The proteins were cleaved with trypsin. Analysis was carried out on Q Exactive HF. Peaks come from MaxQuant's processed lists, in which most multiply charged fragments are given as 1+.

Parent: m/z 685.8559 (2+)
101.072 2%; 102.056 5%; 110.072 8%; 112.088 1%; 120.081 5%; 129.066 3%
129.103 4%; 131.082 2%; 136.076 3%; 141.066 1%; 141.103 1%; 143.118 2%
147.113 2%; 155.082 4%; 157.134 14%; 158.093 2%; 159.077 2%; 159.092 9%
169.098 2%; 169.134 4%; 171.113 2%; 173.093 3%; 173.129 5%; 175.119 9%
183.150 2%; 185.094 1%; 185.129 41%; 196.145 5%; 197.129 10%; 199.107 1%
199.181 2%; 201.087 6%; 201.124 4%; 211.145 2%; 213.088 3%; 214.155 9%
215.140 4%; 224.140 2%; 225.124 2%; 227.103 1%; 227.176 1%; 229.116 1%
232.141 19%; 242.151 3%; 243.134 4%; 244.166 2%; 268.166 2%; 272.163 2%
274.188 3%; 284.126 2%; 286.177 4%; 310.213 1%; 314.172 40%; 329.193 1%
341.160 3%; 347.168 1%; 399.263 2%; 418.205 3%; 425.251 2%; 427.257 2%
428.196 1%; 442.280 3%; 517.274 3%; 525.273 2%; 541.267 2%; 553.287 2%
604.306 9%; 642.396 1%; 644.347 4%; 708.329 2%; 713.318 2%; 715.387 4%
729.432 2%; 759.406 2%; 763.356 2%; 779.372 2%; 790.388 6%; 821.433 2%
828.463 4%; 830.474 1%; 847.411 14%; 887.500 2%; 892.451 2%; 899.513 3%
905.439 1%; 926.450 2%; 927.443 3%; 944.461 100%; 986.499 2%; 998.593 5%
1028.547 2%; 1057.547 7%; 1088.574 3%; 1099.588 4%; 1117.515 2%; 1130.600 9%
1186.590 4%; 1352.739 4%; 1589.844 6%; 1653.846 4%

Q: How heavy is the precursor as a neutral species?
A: 1369.697 Da, calculated as (m/z − 1.00728) × 2.

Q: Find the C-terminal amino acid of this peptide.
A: Arginine, symbol R.

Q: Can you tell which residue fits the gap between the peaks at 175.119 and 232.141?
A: For a gap of 57.022, the match is glycine (G), with residue mass 57.021.

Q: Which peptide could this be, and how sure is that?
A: LAELPGWSVADGR
Probability: 99%

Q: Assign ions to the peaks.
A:
* 102.056 = immonium E
* 112.088 = immonium R-NH3
* 143.118 = internal-VA-CO
* 155.082 = internal-PG
* 157.134 = a2
* 158.093 = y1-NH3
* 159.092 = immonium W
* 171.113 = internal-VA
* 173.093 = internal-AE-CO
* 175.119 = y1
* 183.150 = internal-LP-CO
* 185.129 = b2
* 201.087 = internal-AE
* 211.145 = internal-LP
* 215.140 = internal-EL-CO
* 225.124 = internal-EL-H2O
* 232.141 = y2
* 243.134 = internal-EL
* 268.166 = internal-LPG
* 286.177 = a3
* 314.172 = b3
* 341.160 = internal-PGW
* 347.168 = y3
* 399.263 = a4
* 418.205 = y4
* 427.257 = b4
* 428.196 = internal-PGWS
* 517.274 = y5
* 604.306 = y6
* 790.388 = y7
* 847.411 = y8
* 926.450 = y9-H2O
* 927.443 = y9-NH3
* 944.461 = y9
* 1057.547 = y10
* 1186.590 = y11

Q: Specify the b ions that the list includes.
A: b2, b3 and b4.

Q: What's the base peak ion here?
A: Assignment for m/z 944.461: y9, i.e. the last 9 residues (PGWSVADGR), charge 1+.